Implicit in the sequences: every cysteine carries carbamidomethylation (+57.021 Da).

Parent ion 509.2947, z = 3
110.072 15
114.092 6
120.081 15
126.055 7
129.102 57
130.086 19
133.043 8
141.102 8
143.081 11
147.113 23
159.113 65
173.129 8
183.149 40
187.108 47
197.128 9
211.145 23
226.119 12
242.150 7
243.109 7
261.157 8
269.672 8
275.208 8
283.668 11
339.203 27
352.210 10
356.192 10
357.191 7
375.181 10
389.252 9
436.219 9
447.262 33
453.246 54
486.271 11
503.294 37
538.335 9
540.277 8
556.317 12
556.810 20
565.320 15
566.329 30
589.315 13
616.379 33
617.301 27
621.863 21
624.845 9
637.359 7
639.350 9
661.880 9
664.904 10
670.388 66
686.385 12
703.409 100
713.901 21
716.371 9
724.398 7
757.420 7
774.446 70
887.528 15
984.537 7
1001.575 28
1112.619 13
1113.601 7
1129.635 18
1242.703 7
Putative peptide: VSPLQNLASINNKK 0.99
Modified residues: none
Elemental formula: C66H116N20O21
Calculated monoisotopic mass: 1524.8624 Da
Error: -0.1 ppm
Intensity explained: 78%
From protein: Histone-lysine N-methyltransferase MECOM (MECOM, Q03112)
Residues: 623-636
Measured neutral mass: 1524.862 Da
Ions assigned:
147.113	y1 +K
275.208	y2 +K
389.252	y3 +N
503.294	y4 +N
616.379	y5 +I
703.409	y6 +S
352.210	y6^2
774.446	y7 +A
887.528	y8 +L
1001.575	y9 +N
1129.635	y10 +Q
565.320	y10^2
621.863	y11^2 +L
670.388	y12^2 +P
447.262	y12^3
713.901	y13^2 +S
187.108	b2 +VS
639.350	b6
129.102	y1-H2O
130.086	y1-NH3
486.271	y4-NH3
686.385	y6-NH3
757.420	y7-NH3
556.317	y10-H2O^2
556.810	y10-NH3^2
661.880	y12-NH3^2
159.113	a2
183.149	internal-PL-CO
211.145	internal-PL
242.150	internal-LQ
243.109	internal-QN
339.203	internal-PLQ
356.192	internal-LQN
357.191	internal-NNK
453.246	internal-PLQN
566.329	internal-PLQNL

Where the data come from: The sample comes from Homo sapiens. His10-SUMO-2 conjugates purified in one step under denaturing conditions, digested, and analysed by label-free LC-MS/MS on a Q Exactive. Proteolysis: trypsin. Fragmentation used: HCD.